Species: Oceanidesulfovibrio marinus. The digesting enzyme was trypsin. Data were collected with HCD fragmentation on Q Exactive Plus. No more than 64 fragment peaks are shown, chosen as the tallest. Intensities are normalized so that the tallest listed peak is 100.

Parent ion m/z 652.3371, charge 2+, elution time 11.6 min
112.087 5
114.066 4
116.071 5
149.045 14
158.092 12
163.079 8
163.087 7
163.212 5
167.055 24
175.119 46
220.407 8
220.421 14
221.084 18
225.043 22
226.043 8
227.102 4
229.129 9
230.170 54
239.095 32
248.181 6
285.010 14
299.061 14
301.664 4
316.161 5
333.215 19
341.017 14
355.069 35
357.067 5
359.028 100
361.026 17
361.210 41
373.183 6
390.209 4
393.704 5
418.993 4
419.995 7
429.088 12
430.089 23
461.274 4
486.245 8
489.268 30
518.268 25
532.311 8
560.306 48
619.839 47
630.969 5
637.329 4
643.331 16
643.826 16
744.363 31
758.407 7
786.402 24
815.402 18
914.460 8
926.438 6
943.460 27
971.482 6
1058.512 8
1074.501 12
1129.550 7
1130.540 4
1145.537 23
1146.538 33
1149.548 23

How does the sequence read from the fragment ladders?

The 2+ precursor at m/z 652.3371 corresponds to a neutral mass of 1302.660 Da.

y series, read from the C-terminus, beginning at water plus a proton (19.018):
y1 175.119: +156.101 = R
y? 390.209: +215.090 = perhaps N + T, or Q + S (order unknown)
y? 518.268: +128.059 = Q
y? 744.363: +226.095 = perhaps E + P (order unknown)
y? 815.402: +71.039 = A
y? 943.460: +128.058 = Q
Beyond the last y ion, up to the whole peptide (MH+): 360.21 = M with the terminal +229.16

Reading from the N-terminal end, the b series starts at a proton (1.007):
b1 361.210: +360.203 = M with the terminal +229.16
b2 489.268: +128.058 = Q
b3 560.306: +71.038 = A
b5 786.402: +226.096 = perhaps E + P (order unknown)
b6 914.460: +128.058 = Q
b7 971.482: +57.022 = G
b8 1058.512: +87.030 = S
b9 1129.550: +71.038 = A
From the final b ion to the whole peptide (MH+ minus water): 156.11 = R

Combined: (tmt)-MQA[226.096]QGSAR. These steps give only the mass of each gap.

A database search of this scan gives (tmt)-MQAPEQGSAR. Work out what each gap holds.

PE accounts for the 226.096 gap (calc. 226.095).
Calculated mass 1302.655 Da; observed 1302.660 Da.

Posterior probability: 99%
Identified fragments: 112.087 imm. R-NH3, 158.092 y1-NH3, 175.119 y1, 229.129 y2-NH3, 230.170 intact tag, 316.161 y3-NH3, 333.215 a1, 361.210 b1, 373.183 y4-NH3, 390.209 y4, 461.274 a2, 489.268 b2, 518.268 y5, 532.311 a3, 560.306 b3, 643.331 precursor-H2O++, 643.826 precursor-NH3++, 744.363 y7, 758.407 a5, 786.402 b5, 815.402 y8, 914.460 b6, 926.438 y9-NH3, 943.460 y9, 971.482 b7, 1058.512 b8, 1129.550 b9